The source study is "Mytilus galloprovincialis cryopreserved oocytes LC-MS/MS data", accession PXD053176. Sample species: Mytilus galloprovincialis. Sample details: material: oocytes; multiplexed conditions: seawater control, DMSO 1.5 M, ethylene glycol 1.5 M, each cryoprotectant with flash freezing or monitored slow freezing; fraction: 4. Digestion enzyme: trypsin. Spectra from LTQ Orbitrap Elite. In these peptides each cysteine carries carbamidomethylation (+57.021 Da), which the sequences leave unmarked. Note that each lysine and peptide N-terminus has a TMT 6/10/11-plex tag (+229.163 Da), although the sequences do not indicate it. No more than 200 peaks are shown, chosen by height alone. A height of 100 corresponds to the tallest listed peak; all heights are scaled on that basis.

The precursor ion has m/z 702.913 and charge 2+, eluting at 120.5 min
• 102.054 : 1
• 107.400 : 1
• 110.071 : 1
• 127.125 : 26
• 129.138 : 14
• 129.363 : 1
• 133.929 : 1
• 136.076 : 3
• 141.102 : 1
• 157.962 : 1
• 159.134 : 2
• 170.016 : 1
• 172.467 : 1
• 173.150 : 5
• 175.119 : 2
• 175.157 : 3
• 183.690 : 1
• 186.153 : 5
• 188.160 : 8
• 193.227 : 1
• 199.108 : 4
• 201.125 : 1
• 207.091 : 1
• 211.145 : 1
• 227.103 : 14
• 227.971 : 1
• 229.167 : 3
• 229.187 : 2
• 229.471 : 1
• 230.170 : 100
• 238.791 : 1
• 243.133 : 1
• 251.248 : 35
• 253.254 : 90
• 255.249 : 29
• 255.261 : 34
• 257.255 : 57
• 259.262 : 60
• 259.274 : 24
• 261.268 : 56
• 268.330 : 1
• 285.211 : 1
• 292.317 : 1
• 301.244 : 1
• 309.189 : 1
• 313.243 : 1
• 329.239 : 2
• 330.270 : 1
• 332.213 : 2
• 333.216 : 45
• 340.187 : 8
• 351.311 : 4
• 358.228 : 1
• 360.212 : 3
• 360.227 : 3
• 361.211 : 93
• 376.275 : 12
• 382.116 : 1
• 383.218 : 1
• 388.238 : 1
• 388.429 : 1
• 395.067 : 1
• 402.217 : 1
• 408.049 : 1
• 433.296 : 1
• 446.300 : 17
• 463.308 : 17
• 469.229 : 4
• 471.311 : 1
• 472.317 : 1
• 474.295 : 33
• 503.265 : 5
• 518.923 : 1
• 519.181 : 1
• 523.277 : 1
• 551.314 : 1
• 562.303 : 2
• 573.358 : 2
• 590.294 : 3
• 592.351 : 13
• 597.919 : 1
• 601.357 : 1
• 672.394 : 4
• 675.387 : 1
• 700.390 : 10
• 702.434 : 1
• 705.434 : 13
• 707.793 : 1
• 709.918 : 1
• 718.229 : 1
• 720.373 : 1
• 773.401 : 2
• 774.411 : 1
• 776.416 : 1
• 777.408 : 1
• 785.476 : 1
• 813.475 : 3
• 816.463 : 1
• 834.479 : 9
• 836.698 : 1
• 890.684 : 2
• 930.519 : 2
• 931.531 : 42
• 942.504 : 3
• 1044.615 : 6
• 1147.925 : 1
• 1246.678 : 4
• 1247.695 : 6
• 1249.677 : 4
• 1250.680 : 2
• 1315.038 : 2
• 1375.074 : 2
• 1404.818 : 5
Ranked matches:
#1 MIPELESK [0.99]
Modified residues: only the fixed ones | Chemical formula: C57[13C]8H111N11[15N]2O18S | Theoretical neutral mass: 1403.8100 Da | Explained intensity: 47% | Taxon: Mytilus galloprovincialis | Neutral mass: 1403.811 Da
Assignments:
* 102.054 = immonium E
* 127.125 = tag reporter
* 129.138 = tag reporter
* 230.170 = tag ion
* 333.216 = a1
* 340.187 = internal-IPE
* 361.211 = b1
* 376.275 = y1
* 446.300 = a2
* 463.308 = y2
* 469.229 = internal-PELE
* 474.295 = b2
* 592.351 = y3
* 672.394 = a4
* 700.390 = b4
* 705.434 = y4
* 785.476 = a5
* 813.475 = b5
* 816.463 = y5-18
* 834.479 = y5
* 931.531 = y6
* 1044.615 = y7
* 1404.818 = parent